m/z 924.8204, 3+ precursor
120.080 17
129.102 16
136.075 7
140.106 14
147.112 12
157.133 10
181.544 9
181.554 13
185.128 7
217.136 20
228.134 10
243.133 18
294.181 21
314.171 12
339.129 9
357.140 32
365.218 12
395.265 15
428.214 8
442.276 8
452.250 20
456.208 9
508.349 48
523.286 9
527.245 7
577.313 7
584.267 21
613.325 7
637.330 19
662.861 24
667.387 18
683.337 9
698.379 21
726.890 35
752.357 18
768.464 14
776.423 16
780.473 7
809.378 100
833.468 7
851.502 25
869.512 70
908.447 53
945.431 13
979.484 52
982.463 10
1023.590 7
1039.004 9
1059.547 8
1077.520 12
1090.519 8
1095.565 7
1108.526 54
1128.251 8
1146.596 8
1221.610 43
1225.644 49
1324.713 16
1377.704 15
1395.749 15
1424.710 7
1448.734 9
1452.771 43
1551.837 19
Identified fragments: [(147.112, "y1"), (294.181, "y2"), (365.218, "y3"), (452.250, "y4"), (523.286, "y5"), (637.330, "y6"), (752.357, "y7"), (809.378, "y8"), (908.447, "y9"), (979.484, "y10"), (1108.526, "y11"), (1221.610, "y12"), (1377.704, "y14"), (1448.734, "y15"), (185.128, "b1"), (395.265, "b3"), (508.349, "b4"), (768.464, "b6"), (869.512, "b7"), (1023.590, "b9"), (1225.644, "b11"), (613.325, "b11^2+"), (1324.713, "b12"), (662.861, "b12^2+"), (1395.749, "b13"), (698.379, "b13^2+"), (1452.771, "b14"), (726.890, "b14^2+"), (1551.837, "b15"), (776.423, "b15^2+"), (129.102, "y1-H2O"), (1090.519, "y11-H2O"), (851.502, "b7-H2O"), (157.133, "a1"), (228.134, "int. VAG"), (243.133, "int. IE"), (314.171, "int. IEA"), (357.140, "int. PGSD"), (456.208, "int. PGSDV"), (527.245, "int. PGSDVA"), (120.080, "imm. F"), (136.075, "imm. Y")]
Suggested sequence: [Propionyl]-KPLLPYTPGSDVAGVIEAVGDNASAFK
Certainty: more likely than not
Alternative assignments: none in contention

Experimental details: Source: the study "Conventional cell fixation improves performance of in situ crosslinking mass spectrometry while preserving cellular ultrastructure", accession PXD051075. Species in the dataset: Escherichia coli and Homo sapiens. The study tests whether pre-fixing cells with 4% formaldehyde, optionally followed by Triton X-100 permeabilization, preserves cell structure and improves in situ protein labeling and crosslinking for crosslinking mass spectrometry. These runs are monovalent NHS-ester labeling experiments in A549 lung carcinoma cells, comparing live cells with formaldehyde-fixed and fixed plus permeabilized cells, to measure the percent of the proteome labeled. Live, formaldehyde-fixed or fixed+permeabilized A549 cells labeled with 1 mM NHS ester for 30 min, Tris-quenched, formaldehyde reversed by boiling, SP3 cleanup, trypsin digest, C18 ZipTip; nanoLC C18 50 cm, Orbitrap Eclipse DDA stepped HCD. Sample conditions: strain: A549; material: cells; treatment: no fixation; dose: 1 mM labeling reagent; time: 30 min labeling; medium: Ham's F-12K with 10% FBS. Protease: trypsin. Spectra were acquired by HCD fragmentation; the instrument was Orbitrap Eclipse.